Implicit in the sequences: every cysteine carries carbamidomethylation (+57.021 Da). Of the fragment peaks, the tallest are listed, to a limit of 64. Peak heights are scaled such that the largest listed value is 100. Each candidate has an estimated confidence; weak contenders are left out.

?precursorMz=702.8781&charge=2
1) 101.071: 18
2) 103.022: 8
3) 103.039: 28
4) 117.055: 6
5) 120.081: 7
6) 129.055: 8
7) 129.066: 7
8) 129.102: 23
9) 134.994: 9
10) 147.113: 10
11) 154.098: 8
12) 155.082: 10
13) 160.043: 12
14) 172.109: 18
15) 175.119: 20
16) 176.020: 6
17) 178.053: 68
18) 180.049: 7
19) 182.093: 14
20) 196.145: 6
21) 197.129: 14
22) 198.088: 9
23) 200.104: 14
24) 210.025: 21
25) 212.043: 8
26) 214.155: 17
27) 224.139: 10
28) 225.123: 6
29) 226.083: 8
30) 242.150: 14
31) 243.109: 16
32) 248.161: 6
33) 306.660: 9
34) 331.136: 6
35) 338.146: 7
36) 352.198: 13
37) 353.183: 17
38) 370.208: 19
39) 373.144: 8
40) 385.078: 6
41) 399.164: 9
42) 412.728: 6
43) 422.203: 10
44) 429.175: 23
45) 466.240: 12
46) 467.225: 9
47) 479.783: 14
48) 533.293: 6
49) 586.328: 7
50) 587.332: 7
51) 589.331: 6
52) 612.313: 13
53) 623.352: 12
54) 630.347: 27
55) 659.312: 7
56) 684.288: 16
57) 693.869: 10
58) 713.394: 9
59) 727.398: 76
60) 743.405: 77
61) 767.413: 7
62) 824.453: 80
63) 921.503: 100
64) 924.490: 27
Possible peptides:
#1 QLQNPPPPPSTTK	99%
Molecular formula: C62H101N17O20
Calculated mass: 1403.7409 Da
Precursor mass error: +0.5 ppm
Matched intensity: 45%
Bond coverage: 9 of 12
Protein: Sphingolipid long chain base-responsive protein PIL1 (PIL1, P53252)
Protein positions: 17-29
Organism: Saccharomyces cerevisiae
Neutral mass: 1403.742 Da
Residues the ladder does not order: Q1-L2, P9-T11
Assigned peaks: 101.071 a(1), 129.102 y(1)-H2O, 147.113 y(1), 214.155 a(2), 224.139 b(2)-H2O, 225.123 b(2)-NH3, 242.150 b(2), 243.109 internal-QN, 248.161 y(2), 352.198 b(3)-H2O, 353.183 b(3)-NH3, 370.208 b(3), 412.728 y(8)++, 466.240 b(4)-H2O, 467.225 b(4)-NH3, 533.293 y(5), 630.347 y(6), 693.869 precursor-H2O++, 727.398 y(7), 824.453 y(8), 921.503 y(9)

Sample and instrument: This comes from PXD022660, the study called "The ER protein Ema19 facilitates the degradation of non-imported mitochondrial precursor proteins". Species listed for the study: Chlamydomonas reinhardtii and Saccharomyces cerevisiae. Sample conditions: material: cell lysate; medium: full medium with 2% glucose; extract: GFP-Trap co-immunoprecipitation, on-bead tryptic digest. Proteolysis: trypsin. The data come from Q Exactive HF. Note that fragments of known charge are reported as if singly charged.